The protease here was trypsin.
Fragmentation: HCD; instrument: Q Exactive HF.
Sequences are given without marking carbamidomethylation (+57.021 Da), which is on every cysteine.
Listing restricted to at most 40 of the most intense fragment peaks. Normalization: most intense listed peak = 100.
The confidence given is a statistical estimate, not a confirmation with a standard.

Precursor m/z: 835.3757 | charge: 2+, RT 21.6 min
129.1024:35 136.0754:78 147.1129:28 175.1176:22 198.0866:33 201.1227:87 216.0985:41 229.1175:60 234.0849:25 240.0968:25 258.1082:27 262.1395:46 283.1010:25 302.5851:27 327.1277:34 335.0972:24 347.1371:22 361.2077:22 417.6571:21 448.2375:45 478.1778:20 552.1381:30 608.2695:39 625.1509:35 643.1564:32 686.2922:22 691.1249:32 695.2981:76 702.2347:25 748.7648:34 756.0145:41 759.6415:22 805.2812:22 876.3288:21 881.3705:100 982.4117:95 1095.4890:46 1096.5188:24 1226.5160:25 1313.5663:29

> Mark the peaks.
y1 +K = 147.1129; y2 +D = 262.1395; y3 +V = 361.2077; y4 +S = 448.2375; y5 +C = 608.2695; y6 +S = 695.2981; y8 +GE = 881.3705; y9 +T = 982.4117; y10 +L = 1095.4890; y12 +SM = 1313.5663; b2 +VE = 229.1175; y1-H2O = 129.1024; a2 = 201.1227; int. QS-H2O = 198.0866; int. QS = 216.0985; int. EQ-H2O = 240.0968; int. EQ = 258.1082; int. QSM = 347.1371

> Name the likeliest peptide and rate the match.
VEQSMLTGESCSVDK, 99%